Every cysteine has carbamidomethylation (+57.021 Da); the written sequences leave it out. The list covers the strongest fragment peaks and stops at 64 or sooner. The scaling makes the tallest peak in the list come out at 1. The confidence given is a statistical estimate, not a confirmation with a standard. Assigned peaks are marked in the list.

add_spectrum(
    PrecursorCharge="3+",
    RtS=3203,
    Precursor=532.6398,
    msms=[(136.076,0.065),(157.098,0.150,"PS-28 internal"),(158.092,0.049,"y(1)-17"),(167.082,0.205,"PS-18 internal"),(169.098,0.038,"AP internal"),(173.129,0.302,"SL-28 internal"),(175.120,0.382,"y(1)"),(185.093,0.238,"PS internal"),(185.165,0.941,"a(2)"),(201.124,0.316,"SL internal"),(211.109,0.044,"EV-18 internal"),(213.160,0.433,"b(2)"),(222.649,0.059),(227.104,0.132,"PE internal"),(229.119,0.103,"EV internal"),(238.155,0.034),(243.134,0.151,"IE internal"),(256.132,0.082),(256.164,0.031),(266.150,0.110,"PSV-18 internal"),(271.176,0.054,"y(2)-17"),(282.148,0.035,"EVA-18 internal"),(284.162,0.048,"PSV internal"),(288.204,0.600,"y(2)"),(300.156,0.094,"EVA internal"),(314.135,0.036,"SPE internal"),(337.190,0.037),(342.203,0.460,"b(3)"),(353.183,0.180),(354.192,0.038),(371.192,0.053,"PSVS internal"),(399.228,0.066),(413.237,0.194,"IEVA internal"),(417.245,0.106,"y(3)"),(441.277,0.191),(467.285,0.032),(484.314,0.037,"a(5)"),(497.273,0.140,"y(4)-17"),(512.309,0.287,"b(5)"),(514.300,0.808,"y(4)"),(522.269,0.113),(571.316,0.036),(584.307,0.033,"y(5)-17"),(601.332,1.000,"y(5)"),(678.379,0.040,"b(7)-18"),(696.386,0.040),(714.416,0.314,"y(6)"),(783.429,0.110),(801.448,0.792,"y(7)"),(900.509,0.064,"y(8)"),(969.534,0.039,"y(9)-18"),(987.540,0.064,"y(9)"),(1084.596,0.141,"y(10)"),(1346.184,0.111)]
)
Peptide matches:
* VIEVAPSVSLSPELR | secure, 99%
Formula: C71H122N18O23
Error: +2.8 ppm
Explained intensity: 88%
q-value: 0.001
Order not fixed by the main ion series: V1-I2, V4-A5

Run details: The sample was taken from Bacillus subtilis subsp. subtilis str. 168. The sample: strain: 168; material: affinity pull-down eluate; extract: SDS-PAGE gel band, in-gel trypsin digest. Proteins were proteolysed with trypsin. Which fragmentation method? HCD.